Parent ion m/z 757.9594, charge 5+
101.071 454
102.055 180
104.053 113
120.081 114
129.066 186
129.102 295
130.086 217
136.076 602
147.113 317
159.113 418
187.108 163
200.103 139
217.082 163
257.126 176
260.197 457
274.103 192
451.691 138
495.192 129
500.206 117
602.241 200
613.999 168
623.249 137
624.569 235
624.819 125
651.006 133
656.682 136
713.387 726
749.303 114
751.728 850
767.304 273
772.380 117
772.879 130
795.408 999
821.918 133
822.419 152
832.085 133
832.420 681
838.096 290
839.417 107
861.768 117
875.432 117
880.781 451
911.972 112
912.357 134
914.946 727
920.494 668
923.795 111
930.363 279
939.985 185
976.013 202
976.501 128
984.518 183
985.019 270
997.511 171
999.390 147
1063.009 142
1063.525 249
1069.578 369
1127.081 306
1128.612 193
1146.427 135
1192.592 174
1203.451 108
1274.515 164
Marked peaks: y1 (147.113); y2 (260.197); y15++ (920.494); y15+++ (613.999); y16++ (984.518); y16+++ (656.682); y18++ (1069.578); y18+++ (713.387); y19++ (1127.081); y19+++ (751.728); y20++ (1192.592); y20+++ (795.408); y21+++ (838.096); y22+++ (861.768); y23+++ (880.781); y24+++ (923.795); b4 (495.192); b5 (623.249); b7 (767.304); b8 (930.363); b10 (1146.427); b11 (1203.451); b11++ (602.241); b12 (1274.515); y1-H2O (129.102); y1-NH3 (130.086); y15-NH3++ (911.972); y16-NH3++ (976.013); b7-H2O (749.303); b8-H2O (912.357); b9-H2O (999.390); b9-H2O++ (500.206); internal GA (129.066); internal AQ (200.103); internal SE (217.082); internal GAQ (257.126); internal SEG (274.103); Q immonium (101.071); E immonium (102.055); M immonium (104.053); Y immonium (136.076); y16++ iso1 (985.019)
Candidate: DNQHQGSYSEGAQMN(deam)GIQPEEIGRLREEIEELK
Confidence: 90%
Not ruled out: -
Modifications: deamidation on N15 | Formula: C157H249N47O60S | Calculated monoisotopic mass: 3784.7599 Da | Precursor mass error: +0.2 ppm | Explained intensity: 71% | Cleavages seen: 15 of 32 | Protein: General vesicular transport factor p115 (USO1, O60763) | Order not fixed by the main ion series: D1-H4, G6-S7, G16-I17, P19-E31

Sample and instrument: In terms of species, the sample is from Homo sapiens. Experimental condition: method: Q Exactive, LC-MS/MS. Cleaved with trypsin. Fragmented by HCD.